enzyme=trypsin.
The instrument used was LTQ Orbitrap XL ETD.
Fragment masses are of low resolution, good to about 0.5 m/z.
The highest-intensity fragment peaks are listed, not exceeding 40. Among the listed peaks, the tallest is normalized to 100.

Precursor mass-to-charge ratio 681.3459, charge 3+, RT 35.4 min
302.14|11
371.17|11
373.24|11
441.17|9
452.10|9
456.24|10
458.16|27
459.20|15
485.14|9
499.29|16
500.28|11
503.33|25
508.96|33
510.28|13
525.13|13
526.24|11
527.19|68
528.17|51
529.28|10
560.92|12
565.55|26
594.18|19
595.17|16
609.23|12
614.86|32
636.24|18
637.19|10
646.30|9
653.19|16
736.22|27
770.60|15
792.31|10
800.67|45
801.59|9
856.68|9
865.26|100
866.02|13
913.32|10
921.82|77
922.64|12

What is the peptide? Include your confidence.
1. AEIEENNIINRNEAVASR (prob. 99%)

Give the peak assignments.
503.33  y5
508.96  y9^2+
565.55  y10^2+
736.22  y13^2+
800.67  y14^2+
865.26  y15^2+
921.82  y16^2+
614.86  y16^3+
913.32  b8
770.60  b13^2+

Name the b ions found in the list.
b8 and b13.

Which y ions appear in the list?
y5, y9, y10, y13, y14, y15 and y16.

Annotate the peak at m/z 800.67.
Peak at m/z 800.67, assigned y14^2+: the last 14 residues (ENNIINRNEAVASR), charge 2+.

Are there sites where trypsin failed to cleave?
1 altogether: after R11.